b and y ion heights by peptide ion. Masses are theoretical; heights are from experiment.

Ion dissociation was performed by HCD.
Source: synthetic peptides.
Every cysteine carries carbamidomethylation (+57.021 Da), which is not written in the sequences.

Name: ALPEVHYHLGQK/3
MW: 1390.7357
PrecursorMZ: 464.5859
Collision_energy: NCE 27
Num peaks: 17
147.113 45 y1
185.128 118 b2
275.171 6 y2
291.672 17 y5++
332.193 44 y3
373.203 17 y6++
441.733 39 y7++
445.277 50 y4
491.267 119 y8++
555.788 74 y9++
582.336 44 y5
604.315 999 y10++
660.857 6 y11++
745.399 68 y6
882.458 66 y7
981.526 35 y8
1110.569 10 y9

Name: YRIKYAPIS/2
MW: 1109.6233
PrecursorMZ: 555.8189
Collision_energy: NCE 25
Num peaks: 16
106.050 6 y1
219.134 10 y2
316.187 223 y3
320.172 19 b2
387.224 39 y4
398.229 19 b6++
433.256 25 b3
446.756 229 b7++
503.298 999 b8++
550.287 9 y5
561.351 46 b4
678.382 4 y6
724.414 46 b5
791.466 11 y7
795.451 290 b6
1005.588 5 b8

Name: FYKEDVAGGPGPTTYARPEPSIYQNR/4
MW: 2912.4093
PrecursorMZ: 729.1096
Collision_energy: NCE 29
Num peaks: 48
175.119 32 y1
289.162 10 y2
290.646 8 y4++
311.139 44 b2
342.155 11 b5++
347.188 8 y5++
391.690 13 b6++
417.220 26 y3
427.208 13 b7++
439.230 60 y7++
439.234 60 b3
455.719 29 b8++
484.230 36 b9++
532.756 9 b10++
561.267 16 b11++
568.277 38 b4
580.284 71 y4
598.304 453 y15+++
617.311 23 y16+++
630.328 31 y10++
649.662 917 y17+++
665.847 143 y11++
668.669 141 y18+++
683.304 83 b5
687.676 20 y19+++
693.368 23 y5
711.355 17 y20+++
747.378 299 y12++
780.400 26 y6
782.372 116 b6
792.372 7 b15++
797.902 429 y13++
848.426 332 y14++
853.409 152 b7
868.433 90 y24+++
877.453 99 y7
896.952 999 y15++
910.430 77 b8
922.788 17 y25+++
925.463 718 y16++
967.452 318 b9
973.990 306 y17++
1002.500 51 y18++
1031.011 147 y19++
1066.530 33 y20++
1067.516 14 b20++
1103.548 60 y9
1121.526 76 b11

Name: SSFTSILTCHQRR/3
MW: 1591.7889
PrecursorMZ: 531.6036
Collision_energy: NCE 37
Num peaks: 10
175.071 162 b2
175.119 310 y1
378.688 26 y5++
429.212 104 y6++
485.754 293 y7++
542.296 186 y8++
585.812 843 y9++
636.336 999 y10++
709.870 577 y11++
753.386 99 y12++